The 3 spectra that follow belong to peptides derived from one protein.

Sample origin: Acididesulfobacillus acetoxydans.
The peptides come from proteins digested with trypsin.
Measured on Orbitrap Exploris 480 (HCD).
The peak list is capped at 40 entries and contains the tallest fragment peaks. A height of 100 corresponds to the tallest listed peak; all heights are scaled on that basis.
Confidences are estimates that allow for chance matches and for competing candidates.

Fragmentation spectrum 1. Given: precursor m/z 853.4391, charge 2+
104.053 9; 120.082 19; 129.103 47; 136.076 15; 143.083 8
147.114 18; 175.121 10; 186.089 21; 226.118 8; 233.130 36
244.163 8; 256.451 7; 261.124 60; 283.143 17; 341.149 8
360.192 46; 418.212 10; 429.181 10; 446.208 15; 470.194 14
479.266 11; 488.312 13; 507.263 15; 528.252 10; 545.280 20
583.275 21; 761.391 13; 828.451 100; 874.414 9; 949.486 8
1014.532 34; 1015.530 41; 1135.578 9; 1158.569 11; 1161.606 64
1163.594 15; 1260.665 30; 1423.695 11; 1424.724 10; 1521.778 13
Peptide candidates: {"ANPYVFWPQDEIVK": "almost certain, 99%"}
Fragment assignments:
| m/z | ion |
|---|---|
| 147.114 | y1 |
| 488.312 | y4 |
| 828.451 | y7 |
| 1014.532 | y8 |
| 1161.606 | y9 |
| 1260.665 | y10 |
| 186.089 | b2 |
| 283.143 | b3 |
| 446.208 | b4 |
| 545.280 | b5 |
| 129.103 | y1-H2O |
| 429.181 | b4-NH3 |
| 528.252 | b5-NH3 |
| 418.212 | a4 |
| 226.118 | int(PQ) |
| 233.130 | int(PY-CO) |
| 261.124 | int(PY) |
| 341.149 | int(PQD) |
| 360.192 | int(PYV) |
| 470.194 | int(PQDE) |
| 507.263 | int(PYVF) |
| 583.275 | int(PQDEI) |
| 120.082 | immonium F |
| 136.076 | immonium Y |
| 1015.530 | y8 iso1 |

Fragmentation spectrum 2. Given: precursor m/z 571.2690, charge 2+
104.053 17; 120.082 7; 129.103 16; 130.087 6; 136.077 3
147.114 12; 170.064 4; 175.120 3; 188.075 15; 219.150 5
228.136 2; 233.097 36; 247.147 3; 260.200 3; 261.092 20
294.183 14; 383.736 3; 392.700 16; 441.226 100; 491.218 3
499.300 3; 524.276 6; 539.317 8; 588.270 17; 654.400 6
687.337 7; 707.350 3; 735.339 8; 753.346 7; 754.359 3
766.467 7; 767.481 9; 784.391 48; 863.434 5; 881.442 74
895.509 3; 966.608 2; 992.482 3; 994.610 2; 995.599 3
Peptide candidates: {"MEPPYTEFK": "almost certain, 99%"}
Fragment assignments:
| m/z | ion |
|---|---|
| 147.114 | y1 |
| 294.183 | y2 |
| 524.276 | y4 |
| 687.337 | y5 |
| 784.391 | y6 |
| 392.700 | y6^2+ |
| 881.442 | y7 |
| 441.226 | y7^2+ |
| 261.092 | b2 |
| 129.103 | y1-H2O |
| 130.087 | y1-NH3 |
| 863.434 | y7-H2O |
| 992.482 | y8-H2O |
| 233.097 | a2 |
| 491.218 | int(PYTE) |
| 588.270 | int(PPYTE) |
| 735.339 | int(PPYTEF) |
| 104.053 | immonium M |
| 120.082 | immonium F |
| 136.077 | immonium Y |

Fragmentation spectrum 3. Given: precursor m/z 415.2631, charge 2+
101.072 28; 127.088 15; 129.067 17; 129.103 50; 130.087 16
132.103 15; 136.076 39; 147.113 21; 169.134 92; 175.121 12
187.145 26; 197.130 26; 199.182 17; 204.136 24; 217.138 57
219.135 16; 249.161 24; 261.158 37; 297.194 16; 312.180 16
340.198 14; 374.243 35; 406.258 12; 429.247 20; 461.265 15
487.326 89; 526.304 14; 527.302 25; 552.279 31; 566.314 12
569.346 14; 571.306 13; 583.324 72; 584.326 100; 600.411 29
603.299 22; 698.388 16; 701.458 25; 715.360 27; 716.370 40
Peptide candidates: {"GATILLGGK": "almost certain, 99%"}
Fragment assignments:
| m/z | ion |
|---|---|
| 147.113 | y1 |
| 204.136 | y2 |
| 261.158 | y3 |
| 374.243 | y4 |
| 487.326 | y5 |
| 600.411 | y6 |
| 701.458 | y7 |
| 129.067 | b2 |
| 129.103 | y1-H2O |
| 130.087 | y1-NH3 |
| 101.072 | a2 |
| 406.258 | parent-H2O^2+ |

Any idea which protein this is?
Sulfite reductase (NADPH) (DEACI_0668, A0A8S0W6P1).

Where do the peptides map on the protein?
GATILLGGK (297-305), MEPPYTEFK (324-332), ANPYVFWPQDEIVK (382-395).

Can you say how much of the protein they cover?
Coverage: 32 of 395 residues, 8%.